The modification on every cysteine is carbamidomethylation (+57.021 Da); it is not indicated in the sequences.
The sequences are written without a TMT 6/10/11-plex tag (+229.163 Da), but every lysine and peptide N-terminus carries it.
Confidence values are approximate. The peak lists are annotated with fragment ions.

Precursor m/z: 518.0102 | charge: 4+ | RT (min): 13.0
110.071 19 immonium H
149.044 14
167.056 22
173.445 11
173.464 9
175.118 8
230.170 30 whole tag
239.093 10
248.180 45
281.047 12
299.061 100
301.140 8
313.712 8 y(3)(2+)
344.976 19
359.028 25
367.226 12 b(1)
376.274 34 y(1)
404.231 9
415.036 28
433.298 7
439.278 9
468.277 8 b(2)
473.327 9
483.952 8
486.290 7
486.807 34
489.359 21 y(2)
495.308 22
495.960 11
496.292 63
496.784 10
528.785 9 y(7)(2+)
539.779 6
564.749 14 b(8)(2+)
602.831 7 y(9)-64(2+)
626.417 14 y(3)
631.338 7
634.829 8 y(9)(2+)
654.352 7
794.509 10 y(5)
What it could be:
1) HTM[+15.9949]EGPDDM[+15.9949]PAHIK: 99%
Chemical formula: C82[13C]8H143N21[15N]2O28S2
Calculated monoisotopic mass: 2068.0123 Da
Precursor mass error: -0.3 ppm
Share of listed intensity explained: 27%
Bonds covered: 9 of 13
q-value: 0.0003

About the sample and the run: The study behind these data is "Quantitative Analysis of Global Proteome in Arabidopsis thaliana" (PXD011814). The sample was taken from Arabidopsis thaliana. Sample conditions: material: seedling. The digestion used trypsin. Tandem mass spectra were obtained on Q Exactive by means of HCD fragmentation.